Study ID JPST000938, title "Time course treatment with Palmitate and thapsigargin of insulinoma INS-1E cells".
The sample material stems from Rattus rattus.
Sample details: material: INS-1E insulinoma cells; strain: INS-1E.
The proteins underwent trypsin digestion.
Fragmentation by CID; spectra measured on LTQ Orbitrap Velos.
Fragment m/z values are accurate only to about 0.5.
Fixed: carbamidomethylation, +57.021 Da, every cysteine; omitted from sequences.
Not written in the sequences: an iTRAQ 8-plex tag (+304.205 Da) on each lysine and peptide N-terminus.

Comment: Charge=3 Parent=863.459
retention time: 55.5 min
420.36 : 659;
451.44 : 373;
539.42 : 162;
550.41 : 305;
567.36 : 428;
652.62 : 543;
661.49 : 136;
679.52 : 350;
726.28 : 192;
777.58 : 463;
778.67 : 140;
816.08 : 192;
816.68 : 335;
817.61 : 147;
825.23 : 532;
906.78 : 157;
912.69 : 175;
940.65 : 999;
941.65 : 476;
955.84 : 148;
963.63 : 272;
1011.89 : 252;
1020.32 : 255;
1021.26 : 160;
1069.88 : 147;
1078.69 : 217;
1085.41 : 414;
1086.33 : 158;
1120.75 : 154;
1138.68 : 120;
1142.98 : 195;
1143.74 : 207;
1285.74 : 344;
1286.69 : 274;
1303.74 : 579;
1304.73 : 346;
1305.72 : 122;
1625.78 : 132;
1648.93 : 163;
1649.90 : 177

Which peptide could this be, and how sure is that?
DFPLYPTFPQDFHEVK
Match confidence: firm, 99%
Next best: none in contention

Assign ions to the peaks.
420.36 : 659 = b1;
451.44 : 373 = y1;
539.42 : 162 = a2;
550.41 : 305 = y2;
567.36 : 428 = b2;
652.62 : 543 = y8++;
661.49 : 136 = y3-H2O;
679.52 : 350 = y3;
726.28 : 192 = y9++;
777.58 : 463 = b4;
778.67 : 140 = b4 isotope;
816.08 : 192 = y11-H2O++;
816.68 : 335 = y4;
817.61 : 147 = y4 isotope;
825.23 : 532 = y11++;
906.78 : 157 = y12++;
912.69 : 175 = a5;
940.65 : 999 = b5;
941.65 : 476 = b5 isotope;
955.84 : 148 = b13++;
963.63 : 272 = y5;
1011.89 : 252 = y14++;
1020.32 : 255 = b14++;
1021.26 : 160 = ?;
1069.88 : 147 = b15++;
1078.69 : 217 = y6;
1085.41 : 414 = y15++;
1086.33 : 158 = ?;
1120.75 : 154 = b7-H2O;
1138.68 : 120 = b7;
1142.98 : 195 = ?;
1143.74 : 207 = ?;
1285.74 : 344 = b8;
1286.69 : 274 = b8 isotope;
1303.74 : 579 = y8;
1304.73 : 346 = y8 isotope;
1305.72 : 122 = ?;
1625.78 : 132 = b11;
1648.93 : 163 = y11;
1649.90 : 177 = y11 isotope

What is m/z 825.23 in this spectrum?
m/z 825.23 is identified as y11++, representing the last 11 residues (PTFPQDFHEVK), charge 2+.

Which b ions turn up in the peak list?
b1, b2, b4, b5, b7, b8, b11, b13, b14 and b15.